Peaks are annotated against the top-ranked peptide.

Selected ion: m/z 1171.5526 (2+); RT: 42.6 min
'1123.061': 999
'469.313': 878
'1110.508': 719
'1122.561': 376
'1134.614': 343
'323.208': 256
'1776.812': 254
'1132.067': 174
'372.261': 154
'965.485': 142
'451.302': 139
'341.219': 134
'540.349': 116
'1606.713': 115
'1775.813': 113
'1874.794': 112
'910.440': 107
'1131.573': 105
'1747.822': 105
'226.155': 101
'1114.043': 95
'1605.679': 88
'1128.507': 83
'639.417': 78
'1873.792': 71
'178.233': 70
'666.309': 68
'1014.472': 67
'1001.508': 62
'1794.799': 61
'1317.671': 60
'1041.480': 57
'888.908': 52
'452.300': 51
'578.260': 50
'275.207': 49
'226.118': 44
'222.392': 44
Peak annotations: 275.207: y2 +KK | 372.261: y3 +P | 469.313: y4 +P | 540.349: y5 +A | 639.417: y6 +V | 1134.614: y11 | 910.440: b8 | 1041.480: b9 +M | 1873.792: b17 | 451.302: y4-H2O | 1110.508: b10-H3PO4 | 1605.679: b15-H3PO4 | 1775.813: b17-H3PO4 | 1122.561: p-H3PO4(2+) | 226.155: internal PK | 323.208: internal PPK | 1874.794: b17 iso1
Leading candidate: IMAPPERDMS(ph)PPEGDVAPPKK (prob. 0.90)
PTMs: phosphorylation on S10
Chemical formula: C98H161N26O34PS2
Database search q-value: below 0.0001
Precursor neutral mass: 2341.091 Da
Stretches of unproven order: I1-D8, P11-D15

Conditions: The sample originates from Mus musculus. Conditions of this sample: strain: C57; material: sensorimotor cortex homogenate; treatment: alpha-synuclein preformed fibrils; time: 3 months post-injection; extract: phosphopeptide enrichment (PolyMAC). Digested with trypsin. Note that the data were acquired on Orbitrap Fusion Lumos with HCD fragmentation.